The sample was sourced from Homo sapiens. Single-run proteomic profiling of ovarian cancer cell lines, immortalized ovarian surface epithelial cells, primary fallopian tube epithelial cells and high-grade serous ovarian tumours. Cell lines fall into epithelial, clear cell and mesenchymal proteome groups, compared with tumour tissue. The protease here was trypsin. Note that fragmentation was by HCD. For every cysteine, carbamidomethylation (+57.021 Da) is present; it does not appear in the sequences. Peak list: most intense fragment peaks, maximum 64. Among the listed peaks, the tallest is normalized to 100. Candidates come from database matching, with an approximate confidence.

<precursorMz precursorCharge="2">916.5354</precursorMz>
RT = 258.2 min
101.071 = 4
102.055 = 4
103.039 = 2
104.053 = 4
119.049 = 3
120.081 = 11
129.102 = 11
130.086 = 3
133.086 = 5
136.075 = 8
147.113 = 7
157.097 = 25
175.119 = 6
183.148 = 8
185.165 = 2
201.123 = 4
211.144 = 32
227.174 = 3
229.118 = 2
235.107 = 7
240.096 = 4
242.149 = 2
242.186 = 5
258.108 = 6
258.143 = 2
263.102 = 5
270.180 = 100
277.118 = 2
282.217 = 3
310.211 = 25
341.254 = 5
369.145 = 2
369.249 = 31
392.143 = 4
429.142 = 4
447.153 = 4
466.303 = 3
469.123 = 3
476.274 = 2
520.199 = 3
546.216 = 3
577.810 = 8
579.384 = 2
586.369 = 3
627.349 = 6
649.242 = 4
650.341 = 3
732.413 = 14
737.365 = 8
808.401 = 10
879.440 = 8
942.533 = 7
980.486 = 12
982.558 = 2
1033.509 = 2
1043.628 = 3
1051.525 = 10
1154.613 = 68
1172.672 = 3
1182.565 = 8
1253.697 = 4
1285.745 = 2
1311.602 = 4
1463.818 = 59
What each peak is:
175.12 → y1
586.37 → y5
942.53 → y8
1154.61 → y10
577.81 → y10^2+
627.35 → y11^2+
1463.82 → y13
732.41 → y13^2+
157.10 → b1
270.18 → b2
369.25 → b3
466.30 → b4
579.38 → b5
129.10 → a1
242.19 → a2
341.25 → a3
183.15 → internal PL-CO
201.12 → internal DL-CO
211.14 → internal PL
229.12 → internal DL
242.15 → internal LQ
310.21 → internal LVP
101.07 → Imm-Q
Call: (carb)-LLVPLVPDLQDVAQLR [near certain, 99%]
PTMs: carbamylation on the N-terminus; Molecular formula: C83H142N22O24; Theoretical neutral mass: 1831.0567 Da; Error: -0.3 ppm; Backbone bonds with an ion: 9 of 15; Observed mass: 1831.056 Da; Order not shown by the fragments: P7-D8, L9-D11, V12-L15